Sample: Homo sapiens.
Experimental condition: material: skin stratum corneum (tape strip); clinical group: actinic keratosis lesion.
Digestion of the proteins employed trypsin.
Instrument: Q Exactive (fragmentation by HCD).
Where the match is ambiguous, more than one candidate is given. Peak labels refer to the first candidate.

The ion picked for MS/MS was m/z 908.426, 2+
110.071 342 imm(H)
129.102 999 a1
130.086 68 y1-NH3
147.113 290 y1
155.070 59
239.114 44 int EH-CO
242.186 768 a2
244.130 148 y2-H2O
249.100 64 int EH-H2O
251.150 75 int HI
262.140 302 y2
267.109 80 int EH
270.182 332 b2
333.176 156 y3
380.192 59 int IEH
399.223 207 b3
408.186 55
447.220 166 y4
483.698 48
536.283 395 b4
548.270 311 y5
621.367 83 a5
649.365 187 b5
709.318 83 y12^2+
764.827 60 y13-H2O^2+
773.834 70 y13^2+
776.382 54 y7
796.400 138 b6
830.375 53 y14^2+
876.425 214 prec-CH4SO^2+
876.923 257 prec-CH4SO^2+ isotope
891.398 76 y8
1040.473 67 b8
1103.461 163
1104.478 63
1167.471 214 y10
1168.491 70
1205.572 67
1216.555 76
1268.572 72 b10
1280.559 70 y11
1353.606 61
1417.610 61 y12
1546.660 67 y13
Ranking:
1. [Carbamidomethyl]-VIEHIM[Oxidation]EDLDTNADK, 90%
Monoisotopic mass: 1814.8356 Da
Source protein: Protein S100-A9 (S100A9, P06702)
Residues: 58-72
Organism: Homo sapiens
Measured neutral mass: 1814.837 Da
Order not fixed by the main ion series: L9-D10